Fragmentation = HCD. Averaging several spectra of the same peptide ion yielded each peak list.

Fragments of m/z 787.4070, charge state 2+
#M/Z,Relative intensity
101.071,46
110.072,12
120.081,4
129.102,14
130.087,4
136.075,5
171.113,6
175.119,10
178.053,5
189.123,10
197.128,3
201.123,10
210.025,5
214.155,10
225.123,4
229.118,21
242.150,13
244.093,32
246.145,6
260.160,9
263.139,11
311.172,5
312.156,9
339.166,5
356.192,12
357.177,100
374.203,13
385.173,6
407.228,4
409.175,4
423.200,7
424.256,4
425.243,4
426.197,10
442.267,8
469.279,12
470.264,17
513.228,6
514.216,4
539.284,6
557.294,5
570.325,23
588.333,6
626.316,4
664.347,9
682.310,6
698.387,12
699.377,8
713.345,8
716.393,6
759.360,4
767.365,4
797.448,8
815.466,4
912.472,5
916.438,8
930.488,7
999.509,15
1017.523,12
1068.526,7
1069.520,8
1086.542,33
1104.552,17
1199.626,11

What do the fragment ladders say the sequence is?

For the precursor at m/z 787.4070 in charge state 2+, the neutral mass is 1572.799 Da.

y ions in order from the C-terminus, measured from water plus a proton (19.018):
y? 189.123: +170.105 = perhaps A + V, or G + L/I (order unknown)
y? 260.160: +71.037 = A
y? 374.203: +114.043 = N
y? 588.333: +214.130 = perhaps L/I + T (order unknown)
y? 716.393: +128.060 = Q
y? 815.466: +99.073 = V
y? 930.488: +115.022 = D
y? 1017.523: +87.035 = S
y? 1104.552: +87.029 = S
Beyond the last y ion, up to the whole peptide (MH+): 469.25 = residues not identified by this step

Beginning at a proton (1.007), read the b ions from the N-terminus:
b2 229.118: +228.111 = perhaps D + L/I, or E + V, or M + P (order unknown)
b3 357.177: +128.059 = Q
b4 470.264: +113.087 = L/I
b5 557.294: +87.030 = S

Partial sequence: [228.111 Da]QLSSDVQ[214.130 Da]NA[170.105 Da]. L stands for leucine or isoleucine, which have the same mass.

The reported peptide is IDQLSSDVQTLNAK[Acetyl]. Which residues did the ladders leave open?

228.111 Da is ID, whose residues add up to 228.111.
214.130 Da is TL, whose residues add up to 214.132.
170.105 Da is K[Acetyl], whose residues add up to 170.106.
Its calculated mass is 1572.800 Da, and the precursor gives 1572.799.

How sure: 0.99
Peak labels:
357.177	b(3)+
101.071	immonium Q
1086.542	y(10)-H2O+
244.093	internal-DQ
570.325	y(5)-H2O+
229.118	b(2)+
1104.552	y(10)+
470.264	b(4)+
999.509	y(9)-H2O+
374.203	y(3)+
242.150	y(2)-H2O+
698.387	y(6)-H2O+
356.192	y(3)-H2O+
469.279	y(4)-H2O+
1017.523	y(9)+
1199.626	y(11)-H2O+
201.123	a(2)+
189.123	y(1)+
260.160	y(2)+
664.347	y(12)-H2O++
797.448	y(7)-H2O+
442.267	a(4)+
1069.520	b(10)-H2O+
930.488	y(8)+
588.333	y(5)+
716.393	y(6)+
171.113	y(1)-H2O+
539.284	b(5)-H2O+
912.472	y(8)-H2O+
339.166	b(3)-H2O+
557.294	b(5)+
626.316	b(6)-H2O+
815.466	y(7)+